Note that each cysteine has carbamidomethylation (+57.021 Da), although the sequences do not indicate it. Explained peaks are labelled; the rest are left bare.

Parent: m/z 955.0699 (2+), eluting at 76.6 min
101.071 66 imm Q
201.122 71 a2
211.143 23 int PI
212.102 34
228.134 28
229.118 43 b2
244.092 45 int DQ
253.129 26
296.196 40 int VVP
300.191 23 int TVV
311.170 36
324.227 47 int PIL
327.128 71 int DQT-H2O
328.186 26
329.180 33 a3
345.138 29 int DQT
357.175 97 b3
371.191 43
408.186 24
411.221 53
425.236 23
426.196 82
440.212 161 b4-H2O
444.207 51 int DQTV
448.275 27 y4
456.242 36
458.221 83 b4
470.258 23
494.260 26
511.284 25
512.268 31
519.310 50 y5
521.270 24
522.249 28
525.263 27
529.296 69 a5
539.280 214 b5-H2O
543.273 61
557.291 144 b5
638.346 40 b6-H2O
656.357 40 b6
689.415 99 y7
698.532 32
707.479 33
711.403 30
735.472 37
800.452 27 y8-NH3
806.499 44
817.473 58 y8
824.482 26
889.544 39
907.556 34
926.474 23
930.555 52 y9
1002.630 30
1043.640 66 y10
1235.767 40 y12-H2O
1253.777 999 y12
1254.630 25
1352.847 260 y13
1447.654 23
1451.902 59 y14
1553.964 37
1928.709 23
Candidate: LDQTVVPILLQGLATLSK
Certainty: 99%
Modifications: none; Chemical formula: C87H153N21O26; Monoisotopic mass: 1908.1296 Da; Precursor mass error: -2.3 ppm; Matched intensity: 74%; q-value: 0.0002; Measured neutral mass: 1908.125 Da; Order taken from the database: L1-D2, P7-I8, G12-L13, T15-K18

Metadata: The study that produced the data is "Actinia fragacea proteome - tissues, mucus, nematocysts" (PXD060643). The sample comes from Actinia fragacea. Conditions of this sample: extract: SDT buffer protein extract, trypsin digest. The digesting enzyme was trypsin. Data were collected on Q Exactive HF.